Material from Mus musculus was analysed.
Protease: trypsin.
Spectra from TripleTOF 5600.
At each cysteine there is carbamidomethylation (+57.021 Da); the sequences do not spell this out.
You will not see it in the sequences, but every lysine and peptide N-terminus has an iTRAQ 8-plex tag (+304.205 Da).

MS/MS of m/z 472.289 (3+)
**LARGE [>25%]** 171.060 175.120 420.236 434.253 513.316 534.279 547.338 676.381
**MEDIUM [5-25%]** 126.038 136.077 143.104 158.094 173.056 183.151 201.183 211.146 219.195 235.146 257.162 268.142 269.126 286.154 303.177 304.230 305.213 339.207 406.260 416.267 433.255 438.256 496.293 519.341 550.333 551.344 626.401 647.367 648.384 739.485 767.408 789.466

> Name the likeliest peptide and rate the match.
EIEIIPLQR
Reliability: very strong, 99%
Close rivals: none

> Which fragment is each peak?
y1-NH3 158.094, y1 175.120, int IP-CO 183.151, int IP 211.146, y4++ 257.162, y2-NH3 286.154, y2 303.177, tag ion 305.213, a1 406.260, y3 416.267, b1 434.253, y4-NH3 496.293, y4 513.316, a2 519.341, b2 547.338, y5 626.401, a3 648.384, b3 676.381, y6 739.485, b4 789.466